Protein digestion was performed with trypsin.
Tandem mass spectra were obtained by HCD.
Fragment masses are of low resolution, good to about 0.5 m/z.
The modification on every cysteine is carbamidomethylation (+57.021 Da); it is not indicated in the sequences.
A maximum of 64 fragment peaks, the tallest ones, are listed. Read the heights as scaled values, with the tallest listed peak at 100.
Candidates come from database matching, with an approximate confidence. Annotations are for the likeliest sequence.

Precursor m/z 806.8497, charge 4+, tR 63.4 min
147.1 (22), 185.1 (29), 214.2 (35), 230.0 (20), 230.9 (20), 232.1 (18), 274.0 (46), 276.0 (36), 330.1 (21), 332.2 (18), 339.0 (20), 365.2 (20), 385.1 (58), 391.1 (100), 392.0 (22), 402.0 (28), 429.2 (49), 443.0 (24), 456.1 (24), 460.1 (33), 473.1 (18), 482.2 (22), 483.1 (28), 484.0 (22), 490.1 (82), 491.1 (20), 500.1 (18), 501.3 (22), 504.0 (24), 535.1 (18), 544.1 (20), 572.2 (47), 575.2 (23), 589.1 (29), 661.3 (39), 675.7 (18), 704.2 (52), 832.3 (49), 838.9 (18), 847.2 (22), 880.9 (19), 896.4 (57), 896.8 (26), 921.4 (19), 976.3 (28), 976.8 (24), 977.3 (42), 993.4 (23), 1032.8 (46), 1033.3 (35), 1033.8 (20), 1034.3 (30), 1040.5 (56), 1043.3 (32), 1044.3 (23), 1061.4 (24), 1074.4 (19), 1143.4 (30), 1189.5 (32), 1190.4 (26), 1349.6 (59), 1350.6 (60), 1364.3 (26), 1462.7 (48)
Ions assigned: 147.1 = y1 +K; 332.2 = y3 +NA; 429.2 = y4 +P; 589.1 = y5 +C; 704.2 = y6 +D; 832.3 = y7 +K; 1074.4 = y9 +EL; 1189.5 = y10 +D; 1349.6 = y11 +C; 1462.7 = y12 +I; 838.9 = y14++ +DV; 896.4 = y15++ +D; 976.3 = y16++ +C; 501.3 = b4; 661.3 = b5 +C; 1061.4 = b9; 572.2 = y5-NH3; 385.1 = b3-NH3; 1143.4 = b10-NH3; 214.2 = a2; 473.1 = y8++ or a4; 1032.8 = y17++ or y26+++; 1190.4 = y10 isotope; 1350.6 = y11 isotope
Likeliest peptide: QICVCDNGNVLCDDVICDELKDCPNAK, very high, 99%
Formula: C128H210N38O49S5; Calculated mass: 3223.3712 Da; Precursor mass error: -0.5 ppm; Backbone bonds with an ion: 16 of 26; Residues the ladder does not order: Q1-V4, D6-N9, V10-L11, D14-V15, E19-L20, N25-A26